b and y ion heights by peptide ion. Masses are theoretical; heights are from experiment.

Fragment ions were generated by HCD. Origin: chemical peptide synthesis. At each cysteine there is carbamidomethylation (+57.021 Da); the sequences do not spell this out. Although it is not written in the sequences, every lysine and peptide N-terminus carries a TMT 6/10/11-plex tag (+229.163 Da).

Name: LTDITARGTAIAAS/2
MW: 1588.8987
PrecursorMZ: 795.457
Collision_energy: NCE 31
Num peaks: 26
106.050 1 y1
177.087 5 y2
248.124 3 y3
343.254 39 b1
361.208 3 y4
444.302 10 b2
500.803 16 b7 2+
529.314 3 b8 2+
559.329 72 b3
579.838 6 b9 2+
615.356 18 b10 2+
671.898 47 b11 2+
672.413 30 b4
707.417 77 b12 2+
742.935 100 b13 2+
746.416 3 y8
773.461 46 b5
817.453 4 y9
844.498 5 b6
918.500 8 y10
1000.599 2 b7
1031.584 35 y11
1146.611 6 y12
1229.705 2 b10
1247.659 18 y13
1342.789 2 b11

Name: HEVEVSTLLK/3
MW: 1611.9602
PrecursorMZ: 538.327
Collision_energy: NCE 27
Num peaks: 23
245.184 2 y2 2+
248.639 1 b2 2+
298.174 6 b3 2+
301.726 3 y3 2+
352.249 1 y4 2+
362.695 47 b4 2+
367.229 2 b1
376.276 59 y1
412.229 44 b5 2+
455.745 12 b6 2+
489.360 100 y2
496.272 5 b2
506.269 7 b7 2+
562.811 1 b8 2+
595.340 7 b3
602.444 22 y3
703.492 11 y4
724.383 22 b4
790.524 11 y5
823.451 12 b5
889.592 1 y6
910.483 4 b6
1011.531 3 b7

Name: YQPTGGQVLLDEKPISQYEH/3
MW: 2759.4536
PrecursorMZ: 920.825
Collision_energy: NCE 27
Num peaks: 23
156.077 100 y1
285.119 22 y2
393.234 17 b1
448.183 17 y3
521.292 33 b2
615.838 11 y8 2+
663.273 17 y5
680.359 28 y9 2+
719.393 6 b4
794.414 6 y11 2+
873.410 39 y7
900.491 6 y13 2+
944.533 94 b13 2+
961.494 17 b7
1049.601 22 b15 2+
1060.562 11 b8
1093.117 11 b16 2+
1120.592 11 y18 2+
1157.146 17 b17 2+
1173.646 6 b9
1238.678 17 b18 2+
1303.199 50 b19 2+
1401.758 11 b11

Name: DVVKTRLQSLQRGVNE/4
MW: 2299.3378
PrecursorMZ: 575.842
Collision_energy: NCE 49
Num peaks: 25
148.060 21 y1
262.103 16 y2
345.197 100 b1
386.585 6 b6 3+
444.266 63 b2
450.800 54 b4 2+
466.966 5 b8 3+
495.977 14 b9 3+
501.323 13 b5 2+
533.671 5 b10 3+
543.334 25 b3
574.294 7 y5
576.357 15 b11 3+
579.374 3 b6 2+
628.391 3 b12 3+
635.916 4 b7 2+
699.945 4 b8 2+
702.353 4 y6
743.461 7 b9 2+
800.003 2 b10 2+
815.437 4 y7
864.033 3 b11 2+
902.469 9 y8
1030.528 5 y9
1143.612 6 y10

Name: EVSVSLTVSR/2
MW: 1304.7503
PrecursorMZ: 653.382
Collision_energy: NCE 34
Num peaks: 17
175.119 95 y1
262.151 17 y2
359.213 100 b1
361.219 11 y3
458.281 49 b2
462.267 12 y4
545.313 58 b3
575.351 11 y5
662.383 24 y6
731.414 94 b5
761.452 14 y7
844.498 35 b6
848.484 52 y8
945.545 31 b7
947.552 67 y9
1044.614 5 b8
1131.646 25 b9

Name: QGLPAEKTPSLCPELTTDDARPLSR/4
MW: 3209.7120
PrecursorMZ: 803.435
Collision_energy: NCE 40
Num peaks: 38
175.119 33 y1
236.648 4 y4 2+
262.151 3 y2
314.698 2 y5 2+
350.217 100 y6 2+
358.229 22 b1
407.730 31 y7 2+
415.250 37 b2
465.244 4 y8 2+
472.288 44 y4
515.767 3 y9 2+
528.334 62 b3
566.291 2 y10 2+
591.866 23 b7 2+
622.833 8 y11 2+
625.387 2 b4
628.389 18 y5
642.390 27 b8 2+
696.424 13 b5
699.426 21 y6
734.432 23 b10 2+
735.881 9 y13 2+
790.974 13 b11 2+
796.091 2 y19 3+
814.453 11 y7
815.896 5 y14 2+
825.467 18 b6
870.990 13 b12 2+
929.480 2 y8
964.481 11 y17 2+
984.037 6 b14 2+
1012.874 4 b24 3+
1015.005 2 y18 2+
1040.579 2 b15 2+
1131.575 3 y10
1256.654 4 b19 2+
1258.155 2 y20 2+
1470.755 3 y13

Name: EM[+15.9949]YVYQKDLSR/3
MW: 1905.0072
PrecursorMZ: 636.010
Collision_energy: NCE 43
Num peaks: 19
175.119 70 y1
262.151 11 y2
359.213 51 b1
375.235 100 y3
424.264 3 y5 2+
488.293 4 y6 2+
490.262 10 y4
506.248 11 b2
569.825 6 y7 2+
619.359 5 y8 2+
669.312 8 b3
700.890 9 y9 2+
766.397 2 b8 2+
768.380 2 b4
847.520 3 y5
975.578 2 y6
1138.642 6 y7
1237.710 3 y8
1531.787 3 b8

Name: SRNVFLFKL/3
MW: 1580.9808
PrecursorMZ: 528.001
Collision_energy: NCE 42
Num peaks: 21
132.102 6 y1
237.155 40 b2 2+
294.177 43 b3 2+
317.202 6 b1
343.711 20 b4 2+
417.245 49 b5 2+
473.303 10 b2
473.787 36 b6 2+
489.360 70 y2
547.321 20 b7 2+
587.346 7 b3
633.400 6 y8 2+
636.428 100 y3
686.415 11 b4
749.512 44 y4
833.483 23 b5
896.581 18 y5
946.567 16 b6
995.649 4 y6
1093.636 15 b7
1109.692 3 y7

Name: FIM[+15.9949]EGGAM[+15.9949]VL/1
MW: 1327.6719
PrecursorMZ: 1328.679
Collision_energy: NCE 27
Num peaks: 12
377.239 33 b1
490.323 68 b2
637.358 42 b3
692.328 8 y7
766.401 72 b4
823.422 29 b5
839.364 14 y8
880.444 30 b6
951.481 90 b7
952.448 9 y9
1098.516 57 b8
1197.585 100 b9

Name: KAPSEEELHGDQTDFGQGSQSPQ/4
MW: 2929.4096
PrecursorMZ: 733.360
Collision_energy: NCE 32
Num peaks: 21
147.076 24 y1
244.129 100 y2
331.161 14 y3
550.821 3 b6 2+
551.295 7 b11 3+
593.981 7 b12 3+
615.343 9 b7 2+
666.006 27 b14 3+
671.885 12 b8 2+
715.028 13 b15 3+
740.414 13 b9 2+
776.722 18 b17 3+
795.729 20 b18 3+
826.438 14 b11 2+
867.426 7 b20 3+
890.468 10 b12 2+
896.436 6 b21 3+
998.505 11 b14 2+
1072.039 5 b15 2+
1100.550 5 b16 2+
1164.579 5 b17 2+

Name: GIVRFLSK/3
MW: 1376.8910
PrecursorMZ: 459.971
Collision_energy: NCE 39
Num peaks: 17
287.192 20 b1
328.226 29 b4 2+
376.276 35 y1
400.276 72 b2
401.760 3 b5 2+
440.284 5 y5 2+
458.303 5 b6 2+
463.308 100 y2
489.819 5 y6 2+
499.344 33 b3
501.819 6 b7 2+
546.361 4 y7 2+
576.392 39 y3
655.445 1 b4
723.460 35 y4
802.514 2 b5
1002.630 1 b7